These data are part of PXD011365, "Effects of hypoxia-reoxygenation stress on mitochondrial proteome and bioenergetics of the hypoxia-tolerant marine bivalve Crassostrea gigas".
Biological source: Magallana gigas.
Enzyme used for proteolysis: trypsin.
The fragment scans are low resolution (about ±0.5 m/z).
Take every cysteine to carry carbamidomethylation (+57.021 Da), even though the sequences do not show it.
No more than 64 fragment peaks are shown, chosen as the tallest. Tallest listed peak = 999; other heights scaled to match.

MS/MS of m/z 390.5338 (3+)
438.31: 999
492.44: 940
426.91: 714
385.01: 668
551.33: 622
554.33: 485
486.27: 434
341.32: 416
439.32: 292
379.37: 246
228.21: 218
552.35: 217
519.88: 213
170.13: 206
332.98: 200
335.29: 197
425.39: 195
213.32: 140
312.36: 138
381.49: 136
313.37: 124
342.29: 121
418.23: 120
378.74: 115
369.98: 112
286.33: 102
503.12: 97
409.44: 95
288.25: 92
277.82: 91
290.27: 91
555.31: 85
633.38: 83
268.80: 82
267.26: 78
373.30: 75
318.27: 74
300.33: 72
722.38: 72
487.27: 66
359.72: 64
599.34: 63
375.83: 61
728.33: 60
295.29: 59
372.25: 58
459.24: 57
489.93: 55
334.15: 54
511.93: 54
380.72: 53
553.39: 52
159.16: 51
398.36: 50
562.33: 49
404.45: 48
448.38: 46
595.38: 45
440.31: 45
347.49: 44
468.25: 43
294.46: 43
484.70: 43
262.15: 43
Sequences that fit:
1) WMNAIELHR: 99%
Modifications: none
Chemical formula: C52H80N16O13S
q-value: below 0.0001
Observed mass: 1168.580 Da
What each peak is:
mz,ion
492.44,y8++
426.91,y7++
385.01,precursor-H2O+++
554.33,y4
425.39,y3
213.32,y3++
312.36,y2
369.98,y6++
503.12,b4
277.82,y4++
290.27,a2
555.31,y4 isotope
373.30,b6++
318.27,b2
295.29,y2-NH3